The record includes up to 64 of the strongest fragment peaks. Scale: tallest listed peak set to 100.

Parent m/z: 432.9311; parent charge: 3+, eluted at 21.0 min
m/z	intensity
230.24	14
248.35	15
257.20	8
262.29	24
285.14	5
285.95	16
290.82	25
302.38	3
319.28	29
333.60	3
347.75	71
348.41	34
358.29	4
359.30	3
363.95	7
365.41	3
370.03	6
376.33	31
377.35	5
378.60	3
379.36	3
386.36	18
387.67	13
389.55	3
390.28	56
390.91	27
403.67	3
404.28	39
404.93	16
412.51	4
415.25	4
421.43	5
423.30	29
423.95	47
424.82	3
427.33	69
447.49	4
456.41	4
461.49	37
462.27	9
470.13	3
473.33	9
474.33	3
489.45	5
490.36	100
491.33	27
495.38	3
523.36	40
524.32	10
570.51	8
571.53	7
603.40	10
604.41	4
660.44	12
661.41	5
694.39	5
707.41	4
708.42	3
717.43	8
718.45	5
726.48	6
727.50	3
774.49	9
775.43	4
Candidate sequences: {"[TMT6plex]-GVHGGGLNK[TMT6plex]": "99%"}
Mods: a TMT 6/10/11-plex tag on the N-terminus and a TMT 6/10/11-plex tag on K9
Molecular formula: C51[13C]8H99N15[15N]2O15
Calculated monoisotopic mass: 1295.7716 Da
Share of listed intensity explained: 62%
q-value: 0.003
Taxon: Homo sapiens
Precursor neutral mass: 1295.771 Da
Specificity: one end was not made by the enzyme
Order taken from the database: G1-V2
Ions assigned: y1 = 376.33 | y2 = 490.36 | y3 = 603.40 | y4 = 660.44 | y5 = 717.43 | y6 = 774.49 | y6(2+) = 387.67 | y7(2+) = 456.41 | b2 = 386.36 | b3 = 523.36 | b3(2+) = 262.29 | b4(2+) = 290.82 | b5(2+) = 319.28 | b6 = 694.39 | b6(2+) = 347.75 | b7(2+) = 404.28 | b8(2+) = 461.49 | y2-NH3 = 473.33 | a3 = 495.38 | precursor-H2O(3+) = 427.33 | y1 13C = 377.35 | y2-NH3 13C = 474.33 | y2 13C = 491.33 | b3 13C = 524.32 | y3 13C = 604.41 | y4 13C = 661.41 | y5 13C = 718.45 | y6 13C = 775.43

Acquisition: The sample derives from Homo sapiens. The peptides result from digestion with trypsin. MS2 fragmentation method: CID. MS2 resolution: low (0.5 m/z tolerance).